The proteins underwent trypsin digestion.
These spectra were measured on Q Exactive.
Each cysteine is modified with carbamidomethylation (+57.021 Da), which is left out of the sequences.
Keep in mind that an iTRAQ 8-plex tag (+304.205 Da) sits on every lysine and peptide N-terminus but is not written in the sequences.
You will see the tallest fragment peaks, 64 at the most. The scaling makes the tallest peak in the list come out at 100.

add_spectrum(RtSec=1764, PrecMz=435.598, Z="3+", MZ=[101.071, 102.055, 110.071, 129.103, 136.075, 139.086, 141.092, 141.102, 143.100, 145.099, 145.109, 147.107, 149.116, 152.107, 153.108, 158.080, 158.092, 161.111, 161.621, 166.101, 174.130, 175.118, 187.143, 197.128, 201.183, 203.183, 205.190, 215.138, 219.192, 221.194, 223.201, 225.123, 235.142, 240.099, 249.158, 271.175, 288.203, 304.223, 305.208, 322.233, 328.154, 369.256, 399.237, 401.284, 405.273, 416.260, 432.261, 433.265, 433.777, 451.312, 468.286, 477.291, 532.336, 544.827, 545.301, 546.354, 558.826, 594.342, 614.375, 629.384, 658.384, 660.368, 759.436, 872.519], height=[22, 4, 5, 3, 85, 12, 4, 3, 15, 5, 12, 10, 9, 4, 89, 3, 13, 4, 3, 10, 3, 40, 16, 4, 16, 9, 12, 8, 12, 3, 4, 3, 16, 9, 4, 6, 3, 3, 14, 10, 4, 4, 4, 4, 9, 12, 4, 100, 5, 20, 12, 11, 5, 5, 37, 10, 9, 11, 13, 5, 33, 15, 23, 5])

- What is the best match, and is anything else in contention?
  QLTLEQLR
Confidence: 0.99

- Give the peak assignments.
  175.12 y1+; 288.20 y2+; 416.26 y3+; 545.30 y4+; 658.38 y5+; 759.44 y6+; 872.52 y7+; 433.27 b1+; 546.35 b2+; 158.09 y1-NH3+; 271.18 y2-NH3+; 399.24 y3-NH3+; 629.38 b3-H2O+; 405.27 a1+; 101.07 Q immonium; 102.06 E immonium

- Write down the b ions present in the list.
  b1 and b2.

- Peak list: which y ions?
  y1, y2, y3, y4, y5, y6 and y7.

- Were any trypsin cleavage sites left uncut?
  Missed sites: 0.